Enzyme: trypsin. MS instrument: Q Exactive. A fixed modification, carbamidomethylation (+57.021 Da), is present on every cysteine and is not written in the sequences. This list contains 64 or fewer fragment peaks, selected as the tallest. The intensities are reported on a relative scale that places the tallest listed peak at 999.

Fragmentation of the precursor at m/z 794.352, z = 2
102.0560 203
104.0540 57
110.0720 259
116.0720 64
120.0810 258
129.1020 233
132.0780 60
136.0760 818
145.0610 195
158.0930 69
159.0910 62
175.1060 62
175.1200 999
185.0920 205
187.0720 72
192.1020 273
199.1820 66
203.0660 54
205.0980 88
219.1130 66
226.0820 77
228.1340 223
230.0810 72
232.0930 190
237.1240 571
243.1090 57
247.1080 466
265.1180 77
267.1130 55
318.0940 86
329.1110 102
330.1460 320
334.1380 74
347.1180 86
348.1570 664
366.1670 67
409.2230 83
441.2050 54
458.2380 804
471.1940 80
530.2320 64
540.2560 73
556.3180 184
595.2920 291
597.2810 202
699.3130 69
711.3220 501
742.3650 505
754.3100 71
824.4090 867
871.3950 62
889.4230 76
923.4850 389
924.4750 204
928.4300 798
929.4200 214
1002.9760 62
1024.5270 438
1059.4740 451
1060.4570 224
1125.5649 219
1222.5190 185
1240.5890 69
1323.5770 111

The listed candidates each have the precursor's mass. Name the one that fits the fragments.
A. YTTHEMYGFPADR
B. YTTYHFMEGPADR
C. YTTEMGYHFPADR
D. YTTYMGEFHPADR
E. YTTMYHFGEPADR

The answer is D, YTTYMGEFHPADR.

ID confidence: secure
Fragment matches:
mz,ion
102.0560,imm(E)
104.0540,imm(M)
110.0720,imm(H)
120.0810,imm(F)
136.0760,imm(Y)
158.0930,y1-NH3+
175.1200,y1+
187.0720,internal GE
237.1240,a2+
247.1080,b2-H2O+
265.1180,b2+
334.1380,internal GEF
348.1570,b3-H2O+
366.1670,b3+
441.2050,y4-NH3+
458.2380,y4+
530.2320,y9++
595.2920,y5+
742.3650,y6+
871.3950,y7+
928.4300,y8+
1059.4740,y9+
1222.5190,y10+
1323.5770,y11+